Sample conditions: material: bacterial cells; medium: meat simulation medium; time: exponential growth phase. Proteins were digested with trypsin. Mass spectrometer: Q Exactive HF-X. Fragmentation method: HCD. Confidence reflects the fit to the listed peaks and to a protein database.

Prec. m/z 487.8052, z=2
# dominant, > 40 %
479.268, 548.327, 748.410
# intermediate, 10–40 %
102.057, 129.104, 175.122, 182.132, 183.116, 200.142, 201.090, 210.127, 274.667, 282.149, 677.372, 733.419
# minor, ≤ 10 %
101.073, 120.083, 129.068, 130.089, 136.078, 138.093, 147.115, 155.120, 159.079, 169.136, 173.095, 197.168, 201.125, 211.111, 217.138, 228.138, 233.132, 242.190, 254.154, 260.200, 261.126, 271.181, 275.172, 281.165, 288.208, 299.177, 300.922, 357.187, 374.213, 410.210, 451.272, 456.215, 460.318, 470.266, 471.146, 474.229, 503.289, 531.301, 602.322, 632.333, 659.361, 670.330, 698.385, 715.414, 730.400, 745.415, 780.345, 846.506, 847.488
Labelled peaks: y1 +K 147.115; y2 +I 260.200; y4 +SI 460.318; y7 +SAD 733.419; y8 +I 846.506; b2 +KI 242.190; b6 602.322; b7 +I 715.414; y1-H2O 129.104; y1-NH3 130.089; b7-NH3 698.385
Interpretation: KISADSIIK (0.90)
Formula: C43H79N11O14
Theoretical neutral mass: 973.5808 Da
Precursor error: +15.4 ppm
Share of listed intensity explained: 12%
Backbone bonds with an ion: 6 of 8
Observed mass: 973.596 Da
Residues whose order the peaks leave open: S3-D5